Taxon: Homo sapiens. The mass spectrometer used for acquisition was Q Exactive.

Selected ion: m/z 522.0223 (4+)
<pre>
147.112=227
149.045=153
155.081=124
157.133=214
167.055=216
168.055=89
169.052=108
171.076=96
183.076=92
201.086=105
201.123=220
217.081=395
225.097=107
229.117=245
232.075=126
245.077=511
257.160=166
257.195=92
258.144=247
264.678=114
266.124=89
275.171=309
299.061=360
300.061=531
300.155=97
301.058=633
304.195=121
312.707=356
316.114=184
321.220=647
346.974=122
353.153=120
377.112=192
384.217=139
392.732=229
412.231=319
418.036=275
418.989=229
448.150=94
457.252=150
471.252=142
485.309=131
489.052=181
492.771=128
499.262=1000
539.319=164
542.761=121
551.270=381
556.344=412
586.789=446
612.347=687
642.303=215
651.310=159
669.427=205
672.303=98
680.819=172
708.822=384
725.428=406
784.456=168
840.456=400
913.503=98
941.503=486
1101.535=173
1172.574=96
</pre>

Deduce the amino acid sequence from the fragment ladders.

The precursor ion (m/z 522.0223, charge 4+) has a neutral mass of 2084.060 Da.

y ions read from the C-terminal end; the starting point is water plus a proton (19.018):
y1 147.112: +128.094 = K
y2 275.171: +128.059 = Q
y3 412.231: +137.060 = H
y4 499.262: +87.031 = S
y5 612.347: +113.085 = L/I
y6 725.428: +113.081 = L/I
y7 840.456: +115.028 = D
y8 941.503: +101.047 = T
y9 1101.535: +160.032 = C(+57.02)
y10 1172.574: +71.039 = A
Going from the last y ion to the whole peptide (MH+): 912.49 = a stretch that the mass alone does not identify

Reading from the N-terminal end, the b series starts at a proton (1.007):
b2 257.195: +256.188 = a gap consistent with K + K
b4 485.309: +228.114 = tentatively D + L/I, or E + V, order unknown
b5 556.344: +71.035 = A
b6 669.427: +113.083 = L/I
b7 784.456: +115.029 = D
b8 913.503: +129.047 = E

Sequence with mass gaps: (256.188 Da)(228.114 Da)ALDEAC[+57.0215]TDLLSHQK. L = Leu or Ile.

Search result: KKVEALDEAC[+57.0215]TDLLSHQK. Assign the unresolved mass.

- KK: calculated 256.190, observed 256.188
- VE: calculated 228.111, observed 228.114
Its calculated mass is 2084.057 Da, and the precursor gives 2084.060.

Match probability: 99%
Fragment assignments:
ion	m/z
y1	147.112
y2	275.171
y3	412.231
y4	499.262
y5	612.347
y6	725.428
y7	840.456
y8	941.503
y8 2+	471.252
y9	1101.535
y9 2+	551.270
y10	1172.574
y10 2+	586.789
y11 2+	651.310
y12 2+	708.822
b2	257.195
b4	485.309
b5	556.344
b6	669.427
b7	784.456
b7 2+	392.732
b8	913.503
b8 2+	457.252
b9 2+	492.771
b12 2+	680.819
y2-H2O	257.160
y2-NH3	258.144
y9-NH3 2+	542.761
y11-H2O 2+	642.303
b5-NH3	539.319
b7-NH3 2+	384.217
b12-NH3 2+	672.303
int. EA-H2O	183.076
int. EA	201.086
int. LS	201.123
int. TD	217.081
int. SH	225.097
int. VE	229.117
int. AC[+57.0215]	232.075
int. DE	245.077
int. HQ	266.124
int. VEA	300.155
int. DEA	316.114
int. SHQ	353.153
int. C[+57.0215]TD	377.112
int. AC[+57.0215]TD	448.150